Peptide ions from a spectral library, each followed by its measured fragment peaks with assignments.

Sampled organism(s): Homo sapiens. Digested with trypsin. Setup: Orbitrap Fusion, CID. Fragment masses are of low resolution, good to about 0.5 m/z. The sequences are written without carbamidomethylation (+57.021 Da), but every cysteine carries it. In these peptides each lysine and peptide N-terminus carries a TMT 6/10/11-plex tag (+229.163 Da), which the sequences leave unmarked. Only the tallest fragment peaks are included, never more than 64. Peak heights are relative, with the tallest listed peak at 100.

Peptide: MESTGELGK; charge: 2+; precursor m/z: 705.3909
230.1; 35
329.1; 15
358.7; 14
361.1; 18 <b1>
376.1; 33 <y1>
381.6; 14
433.3; 21 <y2>
460.4; 19
463.2; 18
482.3; 80
490.3; 45 <b2>
513.3; 14
535.4; 16
546.4; 53 <y3>
551.3; 15
559.2; 16 <b3-H2O>
600.3; 19
600.9; 18
626.3; 16
627.4; 15
629.5; 13
647.6; 18
660.4; 21 <b4-H2O>
663.6; 19
670.2; 24
672.9; 58
673.8; 18
675.2; 52 <y4>
682.6; 16
683.7; 83
687.4; 66
688.7; 18
689.3; 26
690.8; 24
692.0; 44
696.2; 100 <precursor-H2O++>
697.0; 53
699.2; 27
732.5; 34 <y5>
735.3; 13 <b5>
752.7; 38
771.0; 14
785.3; 15
799.4; 16
800.4; 19
833.4; 14 <y6>
853.0; 16
864.5; 35 <b6>
894.4; 15
920.5; 53 <y7>
921.5; 17 <y7 iso1>
928.4; 40
929.4; 20
977.6; 24 <b7>
978.5; 14 <b7 iso1>
979.9; 16
1034.5; 15 <b8>
1049.5; 23 <y8>
1180.5; 25
1251.6; 20
1252.7; 79
1253.7; 63
1254.7; 42
1255.7; 22
Match probability: 99%

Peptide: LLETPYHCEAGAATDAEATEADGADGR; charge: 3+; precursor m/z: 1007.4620
475.1; 32 <y5>
590.3; 16 <y6>
622.2; 10 <b8++>
661.5; 13
686.9; 62 <b9++>
687.6; 11
722.3; 29 <b10++>
723.0; 32
751.1; 68 <b11++>
772.5; 24
786.6; 56 <b12++>
787.4; 14
790.2; 31 <y8>
822.1; 65 <b13++>
838.8; 14
863.3; 11
864.5; 10
872.5; 12 <b14++>
873.5; 9
891.3; 26 <y9>
892.3; 17 <y9 iso1>
918.6; 15 <a6>
919.5; 13
930.1; 100 <b15++>
931.1; 28
943.4; 13
946.5; 36 <b6>
962.4; 24 <y10>
963.5; 15 <y10 iso1>
965.8; 43 <b16++>
976.2; 11
983.6; 10
989.2; 13
989.8; 18
1030.2; 42 <b17++>
1038.2; 11 <y21++>
1065.5; 31 <b18++>
1083.6; 25 <b7>
1084.6; 10 <b7 iso1>
1091.5; 30 <y11>
1092.8; 15
1107.1; 19 <b19-H2O++>
1162.5; 46 <y12>
1163.4; 11 <y12 iso1>
1171.7; 12 <b20-H2O++>
1180.8; 29 <b20++>
1216.3; 30 <b21++>
1218.5; 17 <y24++>
1264.9; 21
1272.7; 32
1273.8; 69 <b22++>
1274.7; 17
1277.5; 25 <y13>
1278.5; 18 <y13 iso1>
1337.9; 19 <b24++>
1378.6; 28 <y14>
1379.6; 19 <y14 iso1>
1386.0; 14
1395.5; 25
1449.6; 34 <y15>
1450.7; 23 <y15 iso1>
1520.7; 16 <y16>
1577.8; 13 <y17>
1578.7; 10 <y17 iso1>
Match probability: 99%